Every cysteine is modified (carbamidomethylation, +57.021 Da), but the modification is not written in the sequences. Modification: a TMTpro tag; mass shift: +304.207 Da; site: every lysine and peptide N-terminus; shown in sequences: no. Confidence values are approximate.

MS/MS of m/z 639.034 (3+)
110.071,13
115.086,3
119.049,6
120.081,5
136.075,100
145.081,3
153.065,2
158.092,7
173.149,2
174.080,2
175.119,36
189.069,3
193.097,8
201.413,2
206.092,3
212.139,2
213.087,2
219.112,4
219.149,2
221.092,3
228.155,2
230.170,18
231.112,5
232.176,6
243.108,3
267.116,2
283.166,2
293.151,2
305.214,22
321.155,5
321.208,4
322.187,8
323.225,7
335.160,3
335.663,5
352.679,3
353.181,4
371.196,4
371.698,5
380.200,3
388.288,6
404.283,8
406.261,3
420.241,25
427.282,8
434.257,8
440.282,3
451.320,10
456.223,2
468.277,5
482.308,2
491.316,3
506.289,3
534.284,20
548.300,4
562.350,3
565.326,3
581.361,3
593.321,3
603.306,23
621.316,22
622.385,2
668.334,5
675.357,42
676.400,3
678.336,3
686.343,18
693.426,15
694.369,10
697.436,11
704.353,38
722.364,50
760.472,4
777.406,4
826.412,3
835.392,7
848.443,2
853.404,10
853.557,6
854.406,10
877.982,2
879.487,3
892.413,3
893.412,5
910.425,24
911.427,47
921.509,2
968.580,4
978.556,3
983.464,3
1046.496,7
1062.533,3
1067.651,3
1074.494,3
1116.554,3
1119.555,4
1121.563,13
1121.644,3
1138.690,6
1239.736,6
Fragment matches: 120.081 = Imm-F; 158.092 = y1-NH3; 175.119 = y1; 305.214 = intact tag; 406.261 = a1; 427.282 = y4^2; 434.257 = b1; 548.300 = b2; 777.406 = b4; 848.443 = b5; 853.557 = y4; 968.580 = y5; 1062.533 = b7; 1067.651 = y6; 1138.690 = y7; 1239.736 = y8
Leading candidate: ENQTAVDVFKR (fairly high)
Elemental formula: C72[13C]14H141N19[15N]4O25
Cleavages seen: 8 of 10
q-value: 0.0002
Protein match: GTP-binding protein Rheb (Rheb, Q921J2)
Organism: Mus musculus
Measured neutral mass: 1914.080 Da
Residues the ladder does not order: V8-K10

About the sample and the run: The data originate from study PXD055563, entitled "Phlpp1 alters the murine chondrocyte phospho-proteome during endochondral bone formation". The sample material stems from Mus musculus. Conditions of this sample: material: chondrocytes; extract: total protein (unenriched); fraction: 05. The protein sample was treated with trypsin for digestion. Note that the instrument was Orbitrap Fusion Lumos.